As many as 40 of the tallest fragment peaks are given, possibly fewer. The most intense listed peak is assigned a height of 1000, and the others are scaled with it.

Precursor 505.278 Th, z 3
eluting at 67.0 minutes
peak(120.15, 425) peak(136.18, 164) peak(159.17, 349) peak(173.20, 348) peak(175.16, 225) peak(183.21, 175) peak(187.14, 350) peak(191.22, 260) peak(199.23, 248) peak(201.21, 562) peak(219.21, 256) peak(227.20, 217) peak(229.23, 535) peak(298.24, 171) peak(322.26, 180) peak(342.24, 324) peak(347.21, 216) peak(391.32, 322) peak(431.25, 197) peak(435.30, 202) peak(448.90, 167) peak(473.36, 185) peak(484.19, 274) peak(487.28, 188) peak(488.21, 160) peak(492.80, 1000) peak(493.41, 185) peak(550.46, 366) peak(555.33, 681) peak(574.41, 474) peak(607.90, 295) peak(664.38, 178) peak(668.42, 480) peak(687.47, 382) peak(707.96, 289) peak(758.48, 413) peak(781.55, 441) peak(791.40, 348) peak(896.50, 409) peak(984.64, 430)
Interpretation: VSLDDPEALTK[Carbamidomethyl]IR
Reliability: likely
Other possibilities: none close
Neutral mass: 1512.812 Da
Ions assigned: {"159.17": "a(2)", "175.16": "y(1)", "187.14": "b(2)", "435.30": "y(7)-H2O++", "473.36": "y(3)", "492.80": "y(8)++", "550.46": "y(9)++", "574.41": "y(4)", "607.90": "y(10)++", "664.38": "y(11)++", "687.47": "y(5)", "707.96": "y(12)++", "758.48": "y(6)", "984.64": "y(8)"}

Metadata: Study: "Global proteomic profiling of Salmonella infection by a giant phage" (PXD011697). Sample conditions: organism: Salmonella enterica serovar Typhimurium; material: cells; medium: M9CA medium with glucose. Proteolytic enzyme: trypsin. The experiment used Orbitrap Fusion Lumos as its mass spectrometer. Fragment m/z values are accurate only to about 0.5.